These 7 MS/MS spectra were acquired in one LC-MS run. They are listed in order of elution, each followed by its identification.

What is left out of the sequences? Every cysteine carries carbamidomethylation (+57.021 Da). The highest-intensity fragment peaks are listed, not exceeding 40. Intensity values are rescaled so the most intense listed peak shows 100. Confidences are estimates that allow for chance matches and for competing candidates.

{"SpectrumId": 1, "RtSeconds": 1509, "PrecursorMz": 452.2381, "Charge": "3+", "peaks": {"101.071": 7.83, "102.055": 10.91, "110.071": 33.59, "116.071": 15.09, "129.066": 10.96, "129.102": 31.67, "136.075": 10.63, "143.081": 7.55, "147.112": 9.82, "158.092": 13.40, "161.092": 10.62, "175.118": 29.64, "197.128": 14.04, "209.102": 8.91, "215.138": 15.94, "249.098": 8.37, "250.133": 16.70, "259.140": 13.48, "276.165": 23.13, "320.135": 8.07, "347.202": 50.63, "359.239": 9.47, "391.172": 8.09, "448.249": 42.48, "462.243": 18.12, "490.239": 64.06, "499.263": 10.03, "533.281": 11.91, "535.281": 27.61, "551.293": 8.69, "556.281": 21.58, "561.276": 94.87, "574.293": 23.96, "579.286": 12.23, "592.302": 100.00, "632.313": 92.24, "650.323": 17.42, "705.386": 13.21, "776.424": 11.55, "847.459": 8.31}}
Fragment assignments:
175.118 y1 +R
276.165 y2 +T
347.202 y3 +A
448.249 y4 +T
535.281 y5 +S
592.302 y6 +G
705.386 y7 +L
776.424 y8 +A
847.459 y9 +A
579.286 b5
650.323 b6 +A
158.092 y1-NH3
259.140 y2-NH3
574.293 y6-H2O
490.239 b4-H2O
561.276 b5-H2O
632.313 b6-H2O
102.055 a1
215.138 a2
551.293 a5
143.081 AA internal
209.102 HA internal
101.071 imm Q
110.071 imm H
Top candidate: ELQHAALGSTATR
Confidence: very strong
Precursor error: -5.6 ppm
Explained intensity: 77%
Backbone bonds with an ion: 9 of 12
Protein's organism: Bos taurus

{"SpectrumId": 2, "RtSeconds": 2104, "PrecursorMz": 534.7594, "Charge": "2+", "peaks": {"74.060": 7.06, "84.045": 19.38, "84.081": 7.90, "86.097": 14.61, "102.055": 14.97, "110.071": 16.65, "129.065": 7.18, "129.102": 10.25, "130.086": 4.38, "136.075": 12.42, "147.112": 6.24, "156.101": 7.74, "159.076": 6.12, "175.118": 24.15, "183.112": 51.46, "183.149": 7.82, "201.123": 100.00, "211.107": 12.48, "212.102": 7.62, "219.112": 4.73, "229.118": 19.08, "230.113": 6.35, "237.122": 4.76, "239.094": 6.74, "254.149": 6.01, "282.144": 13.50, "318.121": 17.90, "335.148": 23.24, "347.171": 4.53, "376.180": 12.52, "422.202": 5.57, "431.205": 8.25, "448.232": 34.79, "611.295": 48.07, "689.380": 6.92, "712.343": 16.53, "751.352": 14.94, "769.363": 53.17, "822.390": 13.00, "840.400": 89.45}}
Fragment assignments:
175.118 y1 +R
335.148 y2 +C
448.232 y3 +L
611.295 y4 +Y
712.343 y5 +T
769.363 y6 +G
840.400 y7 +A
229.118 b2 +EV
318.121 y2-NH3
431.205 y3-NH3
751.352 y6-H2O
376.180 y6-H2O^2+
822.390 y7-H2O
211.107 b2-H2O
282.144 b3-H2O
102.055 a1
201.123 a2
129.065 AG internal
159.076 GT internal
212.102 AGT-H2O internal
230.113 AGT internal
74.060 imm T
84.045 imm E-H2O
86.097 imm L/I
136.075 imm Y
Top candidate: EVAGTYLCR
Confidence: very strong
Precursor error: -2.6 ppm
Explained intensity: 80%
Backbone bonds with an ion: 7 of 8

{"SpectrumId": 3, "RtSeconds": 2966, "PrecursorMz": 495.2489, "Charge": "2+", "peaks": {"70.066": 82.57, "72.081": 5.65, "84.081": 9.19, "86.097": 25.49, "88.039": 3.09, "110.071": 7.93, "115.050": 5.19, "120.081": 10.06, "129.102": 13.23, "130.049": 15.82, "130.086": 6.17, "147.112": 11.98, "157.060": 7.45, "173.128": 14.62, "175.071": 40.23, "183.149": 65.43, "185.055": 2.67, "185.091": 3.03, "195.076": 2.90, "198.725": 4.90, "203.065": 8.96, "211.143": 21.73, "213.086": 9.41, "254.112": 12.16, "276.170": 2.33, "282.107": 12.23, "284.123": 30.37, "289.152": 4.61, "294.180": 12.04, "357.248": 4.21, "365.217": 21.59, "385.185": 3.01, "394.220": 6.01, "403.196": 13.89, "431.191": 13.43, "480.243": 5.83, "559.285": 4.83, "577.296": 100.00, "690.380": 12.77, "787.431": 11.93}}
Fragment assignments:
147.112 y1 +K
294.180 y2 +F
365.217 y3 +A
480.243 y4 +D
577.296 y5 +P
289.152 y5^2+
690.380 y6 +L
787.431 y7 +P
394.220 y7^2+
203.065 b2 +DS
129.102 y1-H2O
130.086 y1-NH3
276.170 y2-H2O
559.285 y5-H2O
185.055 b2-H2O
282.107 b3-H2O
88.039 a1
175.071 a2
183.149 PL-CO internal
185.091 SP internal
211.143 PL internal
213.086 PD internal
284.123 PDA internal
431.191 PDAF internal
70.066 imm P
84.081 imm K-NH3
86.097 imm L/I
120.081 imm F
Top candidate: DSPLPDAFK
Confidence: very strong
Precursor error: -3.3 ppm
Explained intensity: 85%
Backbone bonds with an ion: 7 of 8
Protein's organism: Bos taurus

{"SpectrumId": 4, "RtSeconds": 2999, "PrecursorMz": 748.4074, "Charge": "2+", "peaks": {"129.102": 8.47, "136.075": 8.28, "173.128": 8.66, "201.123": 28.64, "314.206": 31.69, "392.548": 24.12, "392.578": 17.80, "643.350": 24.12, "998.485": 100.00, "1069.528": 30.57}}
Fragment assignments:
643.350 y6
998.485 y9 +PEE
1069.528 y10 +A
201.123 b2 +SL
314.206 b3 +L
173.128 a2
Top candidate: SLLLAPEEGPVSQR
Confidence: strong
Precursor error: -2.6 ppm
Explained intensity: 79%
Backbone bonds with an ion: 5 of 13
Protein's organism: Bos taurus

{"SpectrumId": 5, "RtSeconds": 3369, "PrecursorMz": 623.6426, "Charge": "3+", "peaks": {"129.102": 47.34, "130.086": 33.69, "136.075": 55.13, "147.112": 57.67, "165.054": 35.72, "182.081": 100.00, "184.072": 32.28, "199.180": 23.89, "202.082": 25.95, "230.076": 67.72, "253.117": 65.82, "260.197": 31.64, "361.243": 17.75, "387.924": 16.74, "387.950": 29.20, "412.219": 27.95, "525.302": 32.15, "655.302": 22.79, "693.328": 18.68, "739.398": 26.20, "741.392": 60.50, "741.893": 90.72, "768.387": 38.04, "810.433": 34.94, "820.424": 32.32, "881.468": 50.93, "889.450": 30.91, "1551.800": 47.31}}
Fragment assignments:
147.112 y1 +K
260.197 y2 +L
361.243 y3 +T
741.392 y12^2+
820.424 y14^2+ +GT
230.076 b2 +ND
129.102 y1-H2O
130.086 y1-NH3
202.082 a2
136.075 imm Y
741.893 y12^2+ M+1
Top candidate: NDGTPERPYFMSLTLK
Confidence: strong
Precursor error: -4.2 ppm
Explained intensity: 45%
Backbone bonds with an ion: 5 of 15
Protein's organism: Bos taurus

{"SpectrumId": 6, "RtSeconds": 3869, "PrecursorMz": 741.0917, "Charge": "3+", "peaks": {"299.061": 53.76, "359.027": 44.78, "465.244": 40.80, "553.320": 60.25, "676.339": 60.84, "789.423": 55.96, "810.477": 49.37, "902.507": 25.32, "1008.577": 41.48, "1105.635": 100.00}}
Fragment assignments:
810.477 y8
1008.577 y10 +PT
1105.635 y11 +P
553.320 y11^2+
465.244 b4
676.339 b6 +PN
789.423 b7 +I
902.507 b8 +I
Top candidate: HLDVPNIIITPPTPTGVALPR
Confidence: strong
Precursor error: -4.4 ppm
Explained intensity: 81%
Backbone bonds with an ion: 7 of 20
Protein's organism: Bos taurus

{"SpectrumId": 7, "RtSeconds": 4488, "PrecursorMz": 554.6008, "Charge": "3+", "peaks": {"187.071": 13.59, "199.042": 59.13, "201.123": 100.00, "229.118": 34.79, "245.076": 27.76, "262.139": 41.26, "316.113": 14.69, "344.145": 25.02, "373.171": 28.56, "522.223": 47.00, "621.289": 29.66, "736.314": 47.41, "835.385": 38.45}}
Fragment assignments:
262.139 y2 +DK
522.223 y4 +ME
621.289 y5 +V
736.314 y6 +D
835.385 y7 +V
229.118 b2 +DL
373.171 y3-H2O
201.123 a2
187.071 AD internal
245.076 DE internal
316.113 ADE internal
344.145 DEV internal
Top candidate: DLADEVALVDVMEDK
Confidence: strong
Precursor error: -3.6 ppm
Explained intensity: 88%
Backbone bonds with an ion: 6 of 14
Protein's organism: Bos taurus

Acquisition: Material from Bos taurus was analysed. The study asks how infection with the parasite Theileria annulata changes the protein cargo of extracellular vesicles released by host cells. EV were isolated from a bovine lymphosarcoma cell line (BL20) and the same line infected in vitro with T. annulata (TBL20), with six biological replicates each, and compared by label-free proteomics. Recorded for this sample: strain: TBL20 (BL20 infected with Theileria annulata Hissar); material: extracellular vesicles from culture supernatant; treatment: Theileria annulata infection; time: 12 hours conditioning; medium: RPMI with 20% EV-depleted fetal calf serum; extract: ultracentrifugation EV pellet, tryptic digest. The proteins underwent trypsin digestion. Mass spectrometer used: Q Exactive.